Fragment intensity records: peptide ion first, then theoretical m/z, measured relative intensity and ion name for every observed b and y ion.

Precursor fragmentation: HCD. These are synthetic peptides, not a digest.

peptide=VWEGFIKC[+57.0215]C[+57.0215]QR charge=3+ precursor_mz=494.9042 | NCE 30
• 599.279=1.000 (y9++)
• 692.318=0.650 (y10++)
• 534.758=0.540 (y8++)
• 751.334=0.510 (y5)
• 623.239=0.410 (y4)
• 590.768=0.360 (b9++)
• 286.155=0.220 (b2)
• 376.171=0.180 (y5++)
• 175.119=0.140 (y1)
• 506.247=0.130 (y7++)
• 864.418=0.130 (y6)
• 432.713=0.120 (y6++)
• 463.208=0.100 (y3)
• 1068.508=0.090 (y8)

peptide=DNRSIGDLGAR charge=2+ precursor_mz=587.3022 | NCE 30
• 529.789=1.000 (y10++)
• 416.262=0.380 (y4)
• 758.343=0.300 (b7)
• 643.316=0.090 (b6)
• 788.426=0.080 (y8)
• 588.310=0.070 (y6)
• 175.119=0.060 (y1)
• 386.178=0.030 (b3)
• 701.394=0.030 (y7)
• 928.448=0.030 (b9)
• 999.485=0.030 (b10)
• 472.767=0.020 (y9++)
• 230.077=0.010 (b2)
• 303.178=0.010 (y3)
• 531.289=0.010 (y5)
• 871.427=0.010 (b8)

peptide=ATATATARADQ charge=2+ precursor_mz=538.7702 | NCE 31
• 661.326=1.000 (y6)
• 732.363=0.840 (y7)
• 833.411=0.730 (y8)
• 904.448=0.710 (y9)
• 173.092=0.640 (b2)
• 560.279=0.280 (y5)
• 147.076=0.150 (y1)
• 345.177=0.110 (b4)
• 930.464=0.100 (b10)
• 489.242=0.090 (y4)
• 744.400=0.080 (b8)
• 262.103=0.060 (y2)

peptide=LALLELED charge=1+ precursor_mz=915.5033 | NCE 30
• 298.213=1.000 (b3)
• 540.339=0.490 (b5)
• 185.128=0.420 (b2)
• 411.297=0.220 (b4)
• 263.087=0.100 (y2)
• 376.171=0.090 (y3)
• 653.423=0.080 (b6)
• 618.298=0.030 (y5)
• 134.045=0.020 (y1)
• 505.214=0.020 (y4)
• 782.466=0.020 (b7)

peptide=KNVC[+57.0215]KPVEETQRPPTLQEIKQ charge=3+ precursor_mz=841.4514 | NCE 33
• 275.171=1.000 (y2)
• 1068.049=0.781 (b18++)
• 147.076=0.687 (y1)
• 630.339=0.531 (b5)
• 1124.591=0.375 (b19++)
• 342.214=0.312 (b3)
• 1003.528=0.312 (b17++)
• 947.007=0.281 (y16++)
• 502.244=0.219 (b4)
• 939.499=0.187 (b16++)
• 243.145=0.156 (b2)
• 388.255=0.156 (y3)
• 735.380=0.156 (b12++)
• 882.957=0.094 (b15++)
• 1053.594=0.094 (y9)
• 517.298=0.062 (y4)
• 727.392=0.062 (b6)
• 1011.055=0.062 (y17++)
• 1091.070=0.062 (y18++)
• 1140.604=0.062 (y19++)
• 826.460=0.031 (b7)
• 832.433=0.031 (b14++)
• 955.503=0.031 (b8)

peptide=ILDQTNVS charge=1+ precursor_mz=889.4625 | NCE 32
• 227.175=1.000 (b2)
• 342.202=0.695 (b3)
• 571.309=0.678 (b5)
• 470.261=0.576 (b4)
• 784.420=0.339 (b7)
• 685.352=0.322 (b6)